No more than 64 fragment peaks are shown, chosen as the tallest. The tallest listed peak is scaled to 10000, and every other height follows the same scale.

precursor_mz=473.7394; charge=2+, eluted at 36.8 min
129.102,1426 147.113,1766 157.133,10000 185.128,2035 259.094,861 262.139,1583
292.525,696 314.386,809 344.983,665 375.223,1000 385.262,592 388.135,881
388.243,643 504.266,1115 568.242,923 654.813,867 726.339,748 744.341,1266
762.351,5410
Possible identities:
#1 AIEEELDK (0.99)
Formula: C40H67N9O17; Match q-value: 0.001; Protein match: Probable arginine--tRNA ligase, cytoplasmic (LOC113497820, A0A7E5VYG1); Species: Trichoplusia ni; Neutral mass: 945.464 Da; Residues whose order the peaks leave open: A1-I2
Identified fragments: 147.113 is y1, 262.139 is y2, 375.223 is y3, 504.266 is y4, 762.351 is y6, 185.128 is b2, 129.102 is y1-H2O, 744.341 is y6-H2O, 157.133 is a2, 259.094 is internal-EE, 388.135 is internal-EEE

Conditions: Sample from Trichoplusia ni. Cleavage enzyme: trypsin. Fragmentation: HCD; instrument: Orbitrap Exploris 480.